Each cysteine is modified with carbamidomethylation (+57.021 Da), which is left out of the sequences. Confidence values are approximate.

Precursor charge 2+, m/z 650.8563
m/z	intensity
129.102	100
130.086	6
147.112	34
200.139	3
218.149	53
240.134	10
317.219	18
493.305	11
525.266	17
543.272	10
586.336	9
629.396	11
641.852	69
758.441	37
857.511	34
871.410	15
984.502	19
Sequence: EGEKVEAGAIVAK
Estimated confidence: firm, 99%
Runners-up: none in contention
Mods: none
Molecular formula: C56H97N15O20
Calculated mass: 1299.7034 Da
Precursor error: -4.1 ppm
Backbone bonds with an ion: 9 of 12
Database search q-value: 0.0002
Source protein: DNA-directed RNA polymerase subunit beta' (rpoC, Q88QP1)
Location: 1007-1019
Taxon: Pseudomonas putida
Measured neutral mass: 1299.698 Da
Residues whose order the peaks leave open: G2-E3, A7-A9
Peak labels:
129.102 y1-H2O
130.086 y1-NH3
147.112 y1
200.139 y2-H2O
218.149 y2
317.219 y3
493.305 y10^2
525.266 b5-H2O
543.272 b5
586.336 y12^2
629.396 y7
641.852 precursor-H2O^2
758.441 y8
857.511 y9
871.410 b9
984.502 b10

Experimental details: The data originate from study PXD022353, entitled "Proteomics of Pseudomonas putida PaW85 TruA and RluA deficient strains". The sample was obtained from Pseudomonas putida KT2440. Peptides were produced with trypsin as the protease. What were the spectra measured on? LTQ Orbitrap XL.